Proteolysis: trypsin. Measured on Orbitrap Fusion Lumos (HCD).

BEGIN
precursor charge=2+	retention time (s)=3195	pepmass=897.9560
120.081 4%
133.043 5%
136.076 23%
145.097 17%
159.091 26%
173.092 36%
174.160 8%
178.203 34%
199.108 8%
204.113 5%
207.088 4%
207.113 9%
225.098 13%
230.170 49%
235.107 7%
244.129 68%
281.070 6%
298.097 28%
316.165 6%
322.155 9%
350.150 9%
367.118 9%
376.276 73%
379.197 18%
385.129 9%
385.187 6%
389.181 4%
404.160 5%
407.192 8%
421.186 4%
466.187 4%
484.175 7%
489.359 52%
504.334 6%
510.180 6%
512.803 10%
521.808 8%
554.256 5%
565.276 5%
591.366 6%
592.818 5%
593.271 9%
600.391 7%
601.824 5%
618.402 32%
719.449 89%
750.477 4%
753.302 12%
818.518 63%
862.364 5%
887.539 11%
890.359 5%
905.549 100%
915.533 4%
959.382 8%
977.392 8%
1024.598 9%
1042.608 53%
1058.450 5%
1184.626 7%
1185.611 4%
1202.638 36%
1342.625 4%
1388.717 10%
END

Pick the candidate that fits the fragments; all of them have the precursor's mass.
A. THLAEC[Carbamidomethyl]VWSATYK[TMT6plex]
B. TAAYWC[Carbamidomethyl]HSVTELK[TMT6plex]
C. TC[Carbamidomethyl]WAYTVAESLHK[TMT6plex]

Chosen: B (TAAYWC[Carbamidomethyl]HSVTELK[TMT6plex]). Matched fragment ions of the b and y series: 1 for A, 18 for B and 1 for C.

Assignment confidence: very high
Peak labels: 905.549 is y6; 719.449 is y4; 376.276 is y1; 244.129 is b3; 818.518 is y5; 1042.608 is y7; 489.359 is y2; 230.170 is tag ion; 173.092 is b2; 1202.638 is y8; 618.402 is y3; 298.097 is int(C[Carbamidomethyl]H); 159.091 is W immonium; 136.076 is Y immonium; 379.197 is a4; 145.097 is a2; 225.098 is int(HS); 753.302 is b6; 887.539 is y6-H2O; 512.803 is y7-H2O^2; 1388.717 is y9; 385.129 is int(C[Carbamidomethyl]HS); 322.155 is int(YW-CO); 593.271 is b5; 1024.598 is y7-H2O; 350.150 is int(YW); 207.113 is int(AY-CO); 367.118 is int(C[Carbamidomethyl]HS-H2O); 959.382 is b8-H2O; 407.192 is b4; 521.808 is y7^2; 977.392 is b8; 484.175 is int(WC[Carbamidomethyl]H); 600.391 is y3-H2O; 235.107 is int(AY); 1184.626 is y8-H2O; 510.180 is int(YWC[Carbamidomethyl]); 890.359 is b7; 592.818 is y8-H2O^2; 565.276 is a5; 601.824 is y8^2; 862.364 is a7; 133.043 is C(cam) immonium; 1058.450 is b9-H2O; 421.186 is int(AYW); 389.181 is b4-H2O; 1185.611 is y8-NH3; 207.088 is int(HS-H2O)